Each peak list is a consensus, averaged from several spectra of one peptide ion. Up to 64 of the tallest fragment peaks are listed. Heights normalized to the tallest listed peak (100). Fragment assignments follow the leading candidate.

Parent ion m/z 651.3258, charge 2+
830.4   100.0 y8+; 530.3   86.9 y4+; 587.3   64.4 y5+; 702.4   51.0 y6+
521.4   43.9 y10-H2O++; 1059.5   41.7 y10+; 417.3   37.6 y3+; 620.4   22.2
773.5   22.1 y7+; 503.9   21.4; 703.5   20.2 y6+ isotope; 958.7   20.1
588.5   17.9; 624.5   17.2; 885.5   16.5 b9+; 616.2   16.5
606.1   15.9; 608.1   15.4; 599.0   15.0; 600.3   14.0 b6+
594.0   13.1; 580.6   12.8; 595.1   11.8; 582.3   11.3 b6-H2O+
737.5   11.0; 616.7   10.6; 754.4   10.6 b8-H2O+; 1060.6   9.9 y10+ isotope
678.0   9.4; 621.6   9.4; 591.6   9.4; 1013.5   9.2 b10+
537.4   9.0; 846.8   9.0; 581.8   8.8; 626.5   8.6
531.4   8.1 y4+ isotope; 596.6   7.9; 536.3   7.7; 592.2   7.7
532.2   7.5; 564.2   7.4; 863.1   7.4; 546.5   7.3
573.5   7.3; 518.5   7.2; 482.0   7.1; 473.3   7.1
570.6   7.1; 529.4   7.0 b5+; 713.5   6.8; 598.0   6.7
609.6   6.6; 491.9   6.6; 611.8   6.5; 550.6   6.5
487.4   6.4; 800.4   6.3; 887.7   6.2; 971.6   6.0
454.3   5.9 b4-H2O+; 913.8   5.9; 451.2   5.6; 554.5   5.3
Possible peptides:
* IETQGADGIQNR: 0.99
Share of listed intensity explained: 55%
Cleavages seen: 8 of 11
Protein's organism: Escherichia coli
Residues the ladder does not order: I1-E2, T3-Q4, N11-R12

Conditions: Derived from Escherichia coli. The peptide ions were fragmented by CID. Fragment masses are of low resolution, good to about 0.5 m/z.